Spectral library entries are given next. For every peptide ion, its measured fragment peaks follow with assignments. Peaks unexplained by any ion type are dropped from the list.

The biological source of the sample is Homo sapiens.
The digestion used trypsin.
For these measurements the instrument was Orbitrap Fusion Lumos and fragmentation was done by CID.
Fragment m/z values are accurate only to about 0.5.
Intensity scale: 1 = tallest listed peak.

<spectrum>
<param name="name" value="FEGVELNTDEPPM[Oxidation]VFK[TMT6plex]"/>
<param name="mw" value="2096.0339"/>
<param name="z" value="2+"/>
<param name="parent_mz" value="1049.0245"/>
<mz_array>376.36 523.33 622.52 675.37 789.49 866.62 890.56 911.01 963.61 964.53 1005.50 1074.65 1092.65 1116.54 1117.54 1134.55 1207.74 1308.83 1422.79 1535.82 1574.74 1721.86</mz_array>
<intensity_array>0.07 0.10 0.05 0.04 0.04 0.07 0.04 0.08 1.00 0.05 0.08 0.07 0.16 0.12 0.14 0.19 0.17 0.16 0.15 0.12 0.05 0.05</intensity_array>
<label>"y1" "y2" "y3" "b6" "b7" "y5" "b8" "y14^2+" "y6" "y6 isotope" "b9" "y7-H2O" "y7" "b10-H2O" "b10-NH3" "b10" "y8" "y9" "y10" "y11" "b14" "b15"</label>
</spectrum>
Assignment confidence: 0.99